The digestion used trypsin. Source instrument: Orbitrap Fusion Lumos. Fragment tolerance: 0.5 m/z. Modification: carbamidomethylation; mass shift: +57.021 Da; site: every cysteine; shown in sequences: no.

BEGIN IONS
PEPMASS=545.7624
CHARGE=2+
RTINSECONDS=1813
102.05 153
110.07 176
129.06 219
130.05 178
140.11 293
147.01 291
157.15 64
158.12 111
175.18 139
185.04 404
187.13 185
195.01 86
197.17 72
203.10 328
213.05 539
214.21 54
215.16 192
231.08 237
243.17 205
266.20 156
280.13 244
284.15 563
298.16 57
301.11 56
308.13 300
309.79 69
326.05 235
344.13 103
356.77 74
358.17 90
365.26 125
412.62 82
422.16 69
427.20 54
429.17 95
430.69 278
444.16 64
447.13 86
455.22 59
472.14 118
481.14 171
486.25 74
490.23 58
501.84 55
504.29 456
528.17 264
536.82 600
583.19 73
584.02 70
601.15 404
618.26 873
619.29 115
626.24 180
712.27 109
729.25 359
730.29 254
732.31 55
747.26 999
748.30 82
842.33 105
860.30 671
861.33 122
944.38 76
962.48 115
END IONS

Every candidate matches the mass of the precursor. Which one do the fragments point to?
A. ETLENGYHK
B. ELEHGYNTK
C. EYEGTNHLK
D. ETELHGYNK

The answer is A. In terms of matched b and y ions, the counts are 13 for A, 7 for B, 4 for C and 8 for D.

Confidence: confident
Fragment annotation:
m/z 102.05: a1
m/z 110.07: imm. H
m/z 129.06: y1-H2O
m/z 147.01: y1
m/z 203.10: a2
m/z 213.05: b2-H2O
m/z 231.08: b2
m/z 266.20: y2-H2O
m/z 284.15: y2
m/z 309.79: y5^2+
m/z 326.05: b3-H2O
m/z 344.13: b3
m/z 429.17: y3-H2O
m/z 430.69: y7^2+
m/z 447.13: y3
m/z 455.22: b4-H2O
m/z 481.14: y8^2+
m/z 486.25: y4-H2O
m/z 504.29: y4
m/z 536.82: parent-H2O^2+
m/z 618.26: y5
m/z 619.29: y5 iso1
m/z 626.24: b6-H2O
m/z 747.26: y6
m/z 748.30: y6 iso1
m/z 842.33: y7-H2O
m/z 860.30: y7
m/z 861.33: y7 iso1